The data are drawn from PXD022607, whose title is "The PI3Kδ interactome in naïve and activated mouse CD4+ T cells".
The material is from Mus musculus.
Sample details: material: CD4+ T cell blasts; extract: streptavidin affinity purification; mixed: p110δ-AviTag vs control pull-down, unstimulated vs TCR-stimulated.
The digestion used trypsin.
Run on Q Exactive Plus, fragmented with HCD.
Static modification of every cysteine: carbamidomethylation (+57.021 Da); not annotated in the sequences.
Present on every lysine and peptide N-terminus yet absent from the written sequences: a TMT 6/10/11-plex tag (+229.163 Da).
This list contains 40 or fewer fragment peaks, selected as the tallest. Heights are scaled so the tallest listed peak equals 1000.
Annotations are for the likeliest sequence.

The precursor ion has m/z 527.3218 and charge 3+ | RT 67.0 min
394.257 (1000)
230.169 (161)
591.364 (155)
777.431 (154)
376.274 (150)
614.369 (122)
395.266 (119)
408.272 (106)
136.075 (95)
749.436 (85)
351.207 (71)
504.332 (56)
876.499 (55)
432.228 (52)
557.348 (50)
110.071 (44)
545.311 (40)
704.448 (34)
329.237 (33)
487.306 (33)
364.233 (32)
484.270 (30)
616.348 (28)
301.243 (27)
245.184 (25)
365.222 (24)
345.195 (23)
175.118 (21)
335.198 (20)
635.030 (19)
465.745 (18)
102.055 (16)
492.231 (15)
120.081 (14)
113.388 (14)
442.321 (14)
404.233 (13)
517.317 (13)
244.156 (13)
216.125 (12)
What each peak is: 376.274 is y1 +K | 504.332 is y2 +Q | 591.364 is y3 +S | 704.448 is y4 +I | 329.237 is b1 +V | 442.321 is b2 +L | 557.348 is b3 +D | 614.369 is b4 +G | 777.431 is b5 +Y | 876.499 is b6 +V | 487.306 is y2-NH3 | 244.156 is y2-NH3^2 | 301.243 is a1 | 749.436 is a5 | 136.075 is immonium Y | 230.169 is intact tag
Candidates, best first:
#1 VLDGYVISQK - fairly confident
Error: +3.1 ppm
Bonds covered: 9 of 9
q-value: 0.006
Residues whose order the peaks leave open: none